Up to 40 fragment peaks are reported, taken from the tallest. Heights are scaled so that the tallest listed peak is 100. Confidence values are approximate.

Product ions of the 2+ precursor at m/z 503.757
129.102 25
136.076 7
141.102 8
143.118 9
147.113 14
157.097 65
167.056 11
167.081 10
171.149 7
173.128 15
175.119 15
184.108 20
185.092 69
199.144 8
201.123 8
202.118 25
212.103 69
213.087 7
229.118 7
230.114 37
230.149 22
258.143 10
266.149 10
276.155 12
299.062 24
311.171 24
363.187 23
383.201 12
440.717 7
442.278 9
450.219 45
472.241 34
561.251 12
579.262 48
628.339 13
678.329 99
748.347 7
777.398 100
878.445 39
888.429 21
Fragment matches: 147.113 [y1]; 276.155 [y2]; 363.187 [y3]; 450.219 [y4]; 579.262 [y5]; 678.329 [y6]; 777.398 [y7]; 878.445 [y8]; 230.114 [b2]; 129.102 [y1-H2O]; 258.143 [y2-H2O]; 561.251 [y5-H2O]; 212.103 [b2-H2O]; 311.171 [b3-H2O]; 202.118 [a2]; 171.149 [VV-CO internal]; 173.128 [TV-CO internal]; 199.144 [VV internal]; 201.123 [TV internal]; 229.118 [VE internal]
Hits:
1) (cam)-ATVVESSEK (highly likely, 85%)
2) other (less likely, 15%)
Mods: carbamidomethylation on the N-terminus; Elemental formula: C41H71N11O18; Intensity explained: 62%; Bonds covered: 8 of 8; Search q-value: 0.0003; Protein's organism: Homo sapiens; Order not fixed by the main ion series: none

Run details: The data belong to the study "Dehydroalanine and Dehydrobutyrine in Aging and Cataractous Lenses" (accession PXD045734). Sample from Homo sapiens. Conditions of this sample: material: lens fiber cells; extract: urea-insoluble fraction; lens region: inner nucleus. Proteolysis was carried out with trypsin. Fragmentation by HCD; spectra measured on Q Exactive.